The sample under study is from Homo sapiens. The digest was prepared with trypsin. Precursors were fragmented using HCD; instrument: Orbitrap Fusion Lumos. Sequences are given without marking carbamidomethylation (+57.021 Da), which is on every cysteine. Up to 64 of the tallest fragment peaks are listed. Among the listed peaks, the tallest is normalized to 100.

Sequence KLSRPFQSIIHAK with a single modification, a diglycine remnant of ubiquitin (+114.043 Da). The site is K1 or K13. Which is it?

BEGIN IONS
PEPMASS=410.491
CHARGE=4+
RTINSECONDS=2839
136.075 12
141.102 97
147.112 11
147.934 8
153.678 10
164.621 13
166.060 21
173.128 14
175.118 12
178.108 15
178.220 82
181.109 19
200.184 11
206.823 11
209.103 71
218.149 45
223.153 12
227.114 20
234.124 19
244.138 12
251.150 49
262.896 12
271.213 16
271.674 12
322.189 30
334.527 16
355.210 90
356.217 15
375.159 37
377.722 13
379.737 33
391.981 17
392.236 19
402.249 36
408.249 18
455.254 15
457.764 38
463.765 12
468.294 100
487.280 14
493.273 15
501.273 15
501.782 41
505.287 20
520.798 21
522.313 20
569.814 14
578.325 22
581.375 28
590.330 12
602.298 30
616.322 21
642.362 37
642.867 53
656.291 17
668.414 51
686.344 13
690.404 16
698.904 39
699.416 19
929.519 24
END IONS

Modified at K1: K(+114.04)LSRPFQSIIHAK. Placement on K1 fits y3 at 355.210, b10(2+) at 642.867 and y6 at 668.414; placement on K13 does not.

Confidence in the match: very high
Identified fragments: y4 (468.29), y3 (355.21), b10(2+) (642.87), y6 (668.41), y2 (218.15), y12(2+) (698.90), y11(2+) (642.36), internal IHA (322.19), y5 (581.38), y9(2+) (520.80), y3(2+) (178.11), y8-NH3(2+) (463.77), y10-NH3(2+) (590.33), y1 (147.11)